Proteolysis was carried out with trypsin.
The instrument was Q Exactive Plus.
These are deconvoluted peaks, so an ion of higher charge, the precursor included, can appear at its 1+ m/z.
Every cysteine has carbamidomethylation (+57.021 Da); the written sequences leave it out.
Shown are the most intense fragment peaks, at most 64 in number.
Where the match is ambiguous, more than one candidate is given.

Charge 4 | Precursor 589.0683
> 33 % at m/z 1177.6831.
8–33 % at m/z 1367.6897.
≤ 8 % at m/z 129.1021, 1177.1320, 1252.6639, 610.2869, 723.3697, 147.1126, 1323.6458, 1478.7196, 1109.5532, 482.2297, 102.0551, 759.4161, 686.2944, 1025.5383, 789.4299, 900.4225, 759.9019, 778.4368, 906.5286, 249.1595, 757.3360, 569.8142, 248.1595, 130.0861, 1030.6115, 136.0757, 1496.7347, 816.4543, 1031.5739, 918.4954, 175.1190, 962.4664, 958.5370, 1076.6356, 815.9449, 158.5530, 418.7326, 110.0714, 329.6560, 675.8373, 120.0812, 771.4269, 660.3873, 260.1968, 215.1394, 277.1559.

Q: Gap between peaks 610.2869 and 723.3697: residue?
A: The peaks are 113.0828 apart, matching leucine or isoleucine (L/I) with residue mass 113.0841.

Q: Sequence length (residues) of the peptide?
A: It contains 21 residues.

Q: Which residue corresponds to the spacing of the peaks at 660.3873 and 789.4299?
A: The spacing of 129.0426 matches glutamate (E), whose residue mass is 129.0426.

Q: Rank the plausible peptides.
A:
* MRGHQLLSADVDIKELAVETK (secure)

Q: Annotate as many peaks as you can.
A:
102.0551  imm(E)
110.0714  imm(H)
129.1021  y1-H2O
130.0861  y1-NH3
147.1126  y1
248.1595  y2
418.7326  b7++
482.2297  b4
610.2869  b5
660.3873  y6
723.3697  b6
759.4161  y14++
771.4269  y7-H2O
789.4299  y7
815.9449  y15++
1030.6115  y9
1109.5532  b10
1177.1320  precursor++
1323.6458  b12

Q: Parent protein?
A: Vesicle-fusing ATPase (NSF, P46459), residues 414 to 434.